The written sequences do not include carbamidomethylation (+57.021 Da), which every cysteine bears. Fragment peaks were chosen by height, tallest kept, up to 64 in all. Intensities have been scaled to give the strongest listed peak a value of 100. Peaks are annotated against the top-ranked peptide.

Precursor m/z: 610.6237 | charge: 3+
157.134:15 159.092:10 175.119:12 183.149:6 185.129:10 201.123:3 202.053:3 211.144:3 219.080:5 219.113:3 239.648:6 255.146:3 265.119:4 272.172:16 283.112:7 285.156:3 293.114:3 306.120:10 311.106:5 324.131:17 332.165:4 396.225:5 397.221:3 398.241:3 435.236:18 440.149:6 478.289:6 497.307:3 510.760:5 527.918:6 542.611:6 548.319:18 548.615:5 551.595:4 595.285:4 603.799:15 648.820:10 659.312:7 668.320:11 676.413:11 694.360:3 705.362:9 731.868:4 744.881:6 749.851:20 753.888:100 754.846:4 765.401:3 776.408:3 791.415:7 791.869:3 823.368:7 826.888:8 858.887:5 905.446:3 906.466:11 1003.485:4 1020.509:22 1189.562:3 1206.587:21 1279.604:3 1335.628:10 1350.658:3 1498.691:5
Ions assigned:
175.12 y1
272.17 y2
435.24 y3
548.32 y4
676.41 y5
396.23 y6²⁺
906.47 y7
1020.51 y8
510.76 y8²⁺
1206.59 y9
603.80 y9²⁺
1335.63 y10
668.32 y10²⁺
1498.69 y11
749.85 y11²⁺
823.37 y12²⁺
858.89 y13²⁺
185.13 b2
332.17 b3
255.15 y2-NH3
1003.49 y8-NH3
1189.56 y9-NH3
595.29 y9-NH3²⁺
659.31 y10-H2O²⁺
826.89 y13-CH4SO²⁺
157.13 a2
219.08 AM[Oxidation] internal
265.12 YE-CO internal
283.11 M[Oxidation]Y-CO internal
293.11 YE internal
311.11 M[Oxidation]Y internal
440.15 M[Oxidation]YE internal
159.09 imm(W)
Leading candidate: LAM[Oxidation]YEWNDDKLYPR
ID confidence: very strong
Monoisotopic mass: 1828.8454 Da
Error: +2.1 ppm
Cleavages seen: 13 of 13
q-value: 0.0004
Measured neutral mass: 1828.849 Da
Order not fixed by the main ion series: none

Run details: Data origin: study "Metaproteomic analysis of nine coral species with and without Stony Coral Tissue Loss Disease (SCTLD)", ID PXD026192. Conditions of this sample: organism: Meandrina meandrites; material: coral nubbin (tissue with skeleton). Digest: trypsin. The mass spectrometer used for acquisition was Orbitrap Fusion Lumos.